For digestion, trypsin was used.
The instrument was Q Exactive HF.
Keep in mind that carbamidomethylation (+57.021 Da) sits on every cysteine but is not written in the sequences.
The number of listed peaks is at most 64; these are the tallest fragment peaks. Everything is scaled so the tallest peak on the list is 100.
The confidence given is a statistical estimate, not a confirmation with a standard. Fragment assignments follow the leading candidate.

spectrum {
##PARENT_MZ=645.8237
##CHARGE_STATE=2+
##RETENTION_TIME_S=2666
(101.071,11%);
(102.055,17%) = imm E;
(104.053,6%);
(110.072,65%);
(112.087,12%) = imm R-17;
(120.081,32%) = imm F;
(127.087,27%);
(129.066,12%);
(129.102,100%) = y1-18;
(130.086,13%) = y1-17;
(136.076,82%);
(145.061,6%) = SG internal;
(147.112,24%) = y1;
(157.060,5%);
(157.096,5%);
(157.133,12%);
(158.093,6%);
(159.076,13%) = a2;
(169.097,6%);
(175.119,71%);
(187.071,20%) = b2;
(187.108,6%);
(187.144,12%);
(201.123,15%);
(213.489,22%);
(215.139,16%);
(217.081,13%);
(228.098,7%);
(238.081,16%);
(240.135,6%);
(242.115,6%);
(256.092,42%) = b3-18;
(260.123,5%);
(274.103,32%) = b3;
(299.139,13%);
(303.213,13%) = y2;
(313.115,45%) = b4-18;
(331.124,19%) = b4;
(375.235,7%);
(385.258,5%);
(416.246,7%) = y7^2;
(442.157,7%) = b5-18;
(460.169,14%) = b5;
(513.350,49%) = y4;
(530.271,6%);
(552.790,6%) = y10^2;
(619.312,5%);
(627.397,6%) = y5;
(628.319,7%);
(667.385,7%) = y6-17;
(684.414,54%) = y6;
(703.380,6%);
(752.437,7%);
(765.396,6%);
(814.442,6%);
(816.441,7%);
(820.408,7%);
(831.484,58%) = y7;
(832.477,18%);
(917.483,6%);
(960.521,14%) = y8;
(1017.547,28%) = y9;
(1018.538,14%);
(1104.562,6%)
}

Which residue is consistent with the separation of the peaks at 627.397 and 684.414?
Taking the difference yields 57.017, in agreement with glycine (G), residue mass 57.021.

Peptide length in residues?
A total of 12 residues.

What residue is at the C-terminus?
Residue: lysine (K).

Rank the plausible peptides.
(ac)-GSSGEFGNPLRK, 99%